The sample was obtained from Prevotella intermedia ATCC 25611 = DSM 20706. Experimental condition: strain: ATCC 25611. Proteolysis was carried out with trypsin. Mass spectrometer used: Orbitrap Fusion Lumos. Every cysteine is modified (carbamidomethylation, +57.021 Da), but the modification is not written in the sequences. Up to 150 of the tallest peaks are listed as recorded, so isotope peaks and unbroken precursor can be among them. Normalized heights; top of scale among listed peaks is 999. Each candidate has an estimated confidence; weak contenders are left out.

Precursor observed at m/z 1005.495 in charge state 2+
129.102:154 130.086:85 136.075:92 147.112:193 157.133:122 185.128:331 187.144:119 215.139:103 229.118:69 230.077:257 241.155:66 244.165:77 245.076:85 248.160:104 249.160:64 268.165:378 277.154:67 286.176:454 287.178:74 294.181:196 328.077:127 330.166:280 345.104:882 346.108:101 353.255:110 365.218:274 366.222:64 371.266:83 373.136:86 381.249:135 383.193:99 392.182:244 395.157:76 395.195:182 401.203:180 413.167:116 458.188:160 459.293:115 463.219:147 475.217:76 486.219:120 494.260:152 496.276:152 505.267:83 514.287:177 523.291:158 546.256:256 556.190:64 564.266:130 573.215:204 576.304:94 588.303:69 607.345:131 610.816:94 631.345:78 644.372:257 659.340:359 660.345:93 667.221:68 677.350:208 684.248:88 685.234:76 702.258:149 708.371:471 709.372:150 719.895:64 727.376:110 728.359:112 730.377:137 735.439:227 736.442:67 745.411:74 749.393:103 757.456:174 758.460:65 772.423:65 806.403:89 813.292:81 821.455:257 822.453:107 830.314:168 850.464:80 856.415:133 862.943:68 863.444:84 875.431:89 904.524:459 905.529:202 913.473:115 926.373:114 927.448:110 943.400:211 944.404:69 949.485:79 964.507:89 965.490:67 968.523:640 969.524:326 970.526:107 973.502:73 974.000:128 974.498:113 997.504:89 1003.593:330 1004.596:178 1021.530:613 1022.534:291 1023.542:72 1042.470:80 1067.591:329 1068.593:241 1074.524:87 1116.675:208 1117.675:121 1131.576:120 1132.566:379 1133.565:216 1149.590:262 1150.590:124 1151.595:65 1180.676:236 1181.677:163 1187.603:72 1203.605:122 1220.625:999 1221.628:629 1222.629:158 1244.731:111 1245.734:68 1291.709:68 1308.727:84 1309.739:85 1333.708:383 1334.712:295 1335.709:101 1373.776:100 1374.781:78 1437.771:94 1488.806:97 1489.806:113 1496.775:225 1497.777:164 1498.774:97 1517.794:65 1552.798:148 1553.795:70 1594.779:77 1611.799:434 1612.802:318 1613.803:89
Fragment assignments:
  147.112 y1 +K
  248.160 y2 +T
  395.195 y3 +M[Oxidation]
  523.291 y4 +K
  708.371 y6 +GQ
  821.455 y7 +L
  968.523 y8 +F
  1067.591 y9 +V
  1180.676 y10 +L
  1308.727 y11 +Q
  1437.771 y12 +E
  1552.798 y13 +D
  230.077 b2 +DN
  345.104 b3 +D
  458.188 b4 +L
  573.215 b5 +D
  702.258 b6 +E
  830.314 b7 +Q
  943.400 b8 +L
  1042.470 b9 +V
  129.102 y1-18
  130.086 y1-17
  459.293 y4-64
  644.372 y6-64
  757.456 y7-64
  904.524 y8-64
  1003.593 y9-64
  1116.675 y10-64
  1244.731 y11-64
  1291.709 y11-17
  1373.776 y12-64
  1488.806 y13-64
  328.077 b3-17
  556.190 b5-17
  684.248 b6-18
  685.234 b6-17
  813.292 b7-17
  926.373 b8-17
  973.502 parent-64^2+
  373.136 internal-DEQ
  486.219 internal-LDEQ
  346.108 b3 M+1
  709.372 y6 M+1
  758.460 y7-64 M+1
  822.453 y7 M+1
  905.529 y8-64 M+1
  944.404 b8 M+1
  969.524 y8 M+1
  970.526 y8 M+2
  974.000 parent-64^2+ M+1
  974.498 parent-64^2+ M+2
  1004.596 y9-64 M+1
  1068.593 y9 M+1
  1117.675 y10-64 M+1
  1181.677 y10 M+1
  1245.734 y11-64 M+1
  1309.739 y11 M+1
  1374.781 y12-64 M+1
  1489.806 y13-64 M+1
  1553.795 y13 M+1
Matches:
1. DNDLDEQLVFLGQKM[Oxidation]TK [99%]
Mods: oxidation on M15; Monoisotopic mass: 2008.9776 Da; Share of listed intensity explained: 41%; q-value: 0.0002; Peptide ends: one end was not made by the enzyme; Order taken from the database: D1-N2, G12-Q13